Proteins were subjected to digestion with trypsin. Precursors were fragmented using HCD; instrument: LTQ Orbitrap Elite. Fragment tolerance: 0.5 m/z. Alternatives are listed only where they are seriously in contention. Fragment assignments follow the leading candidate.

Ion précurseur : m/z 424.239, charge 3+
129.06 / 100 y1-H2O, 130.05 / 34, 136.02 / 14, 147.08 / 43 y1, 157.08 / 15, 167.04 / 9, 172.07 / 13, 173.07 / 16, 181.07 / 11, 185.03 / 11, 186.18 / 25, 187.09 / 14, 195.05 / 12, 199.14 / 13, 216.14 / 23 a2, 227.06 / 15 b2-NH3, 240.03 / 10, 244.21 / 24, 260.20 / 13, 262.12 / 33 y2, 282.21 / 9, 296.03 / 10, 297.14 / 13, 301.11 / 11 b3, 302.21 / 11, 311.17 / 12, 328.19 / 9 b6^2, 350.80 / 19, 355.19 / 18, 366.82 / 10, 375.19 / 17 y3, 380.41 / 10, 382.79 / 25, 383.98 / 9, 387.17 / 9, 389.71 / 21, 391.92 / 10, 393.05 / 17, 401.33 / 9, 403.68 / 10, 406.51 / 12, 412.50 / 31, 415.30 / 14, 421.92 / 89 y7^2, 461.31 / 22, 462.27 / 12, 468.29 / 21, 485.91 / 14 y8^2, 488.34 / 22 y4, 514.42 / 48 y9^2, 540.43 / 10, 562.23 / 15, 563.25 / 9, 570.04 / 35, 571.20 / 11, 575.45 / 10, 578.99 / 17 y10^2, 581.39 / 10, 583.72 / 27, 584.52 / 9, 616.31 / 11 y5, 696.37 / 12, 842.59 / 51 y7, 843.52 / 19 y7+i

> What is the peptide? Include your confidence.
NEGKPEKIIDK - secure

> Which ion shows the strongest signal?
The ion y1-H2O gives the peak at m/z 129.06; it corresponds to the last residue (K), charge 1+ after loss of water.

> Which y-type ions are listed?
y1, y2, y3, y4, y5, y7, y8, y9 and y10.

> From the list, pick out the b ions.
b3 and b6.

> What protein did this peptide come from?
Elongation factor Ts (tsf, B8I6D3, Ruminiclostridium cellulolyticum), residues 131 to 141.